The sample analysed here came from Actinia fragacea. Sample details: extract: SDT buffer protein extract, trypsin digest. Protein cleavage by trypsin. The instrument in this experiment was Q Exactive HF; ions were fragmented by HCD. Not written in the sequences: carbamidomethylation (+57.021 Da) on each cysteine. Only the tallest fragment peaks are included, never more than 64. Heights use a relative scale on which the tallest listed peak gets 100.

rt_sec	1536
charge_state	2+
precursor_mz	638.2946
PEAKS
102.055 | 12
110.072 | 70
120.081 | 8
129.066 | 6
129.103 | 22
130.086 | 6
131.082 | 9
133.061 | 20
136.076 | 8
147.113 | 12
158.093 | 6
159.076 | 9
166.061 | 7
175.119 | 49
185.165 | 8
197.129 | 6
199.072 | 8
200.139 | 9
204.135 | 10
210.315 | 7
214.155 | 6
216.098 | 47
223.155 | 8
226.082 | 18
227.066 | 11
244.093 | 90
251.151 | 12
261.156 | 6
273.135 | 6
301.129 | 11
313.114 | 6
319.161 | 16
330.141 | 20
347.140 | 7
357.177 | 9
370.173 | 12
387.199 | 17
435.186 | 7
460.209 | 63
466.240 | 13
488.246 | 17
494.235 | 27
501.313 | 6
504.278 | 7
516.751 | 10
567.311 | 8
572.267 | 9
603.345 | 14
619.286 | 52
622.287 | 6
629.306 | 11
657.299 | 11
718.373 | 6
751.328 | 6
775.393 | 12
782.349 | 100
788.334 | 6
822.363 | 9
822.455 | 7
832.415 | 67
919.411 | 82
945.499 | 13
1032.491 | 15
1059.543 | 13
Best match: DQLHYMTPDR (secure)
Modified residues: none
Theoretical neutral mass: 1274.5714 Da
Precursor mass error: +2.6 ppm
Explained intensity: 66%
Cleavages seen: 7 of 9
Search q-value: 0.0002
From protein: Metalloendopeptidase (LOC116303691, A0A6P8IRY5)
Precursor neutral mass: 1274.575 Da
Order taken from the database: D1-Q2, P8-D9
What each peak is: 782.349: y6, 244.093: b2, 919.411: y7, 110.072: imm. H, 460.209: y7++, 619.286: y5, 175.119: y1, 216.098: a2, 494.235: b4, 226.082: b2-H2O, 387.199: y3, 488.246: y4, 1032.491: y8, 466.240: a4, 251.151: LH internal, 370.173: y3-NH3, 657.299: b5, 629.306: a5, 227.066: b2-NH3, 301.129: HY internal, 516.751: y8++, 357.177: b3, 572.267: y9-NH3++, 136.076: imm. Y, 223.155: LH-CO internal, 158.093: y1-NH3, 788.334: b6, 273.135: HY-CO internal
Probably mixed in: TNNLGGDVTVER [z=2] - 330.141: b3, 504.278: y4, 603.345: y5, 718.373: y6, 775.393: y7, 832.415: y8, 945.499: y9, 1059.543: y10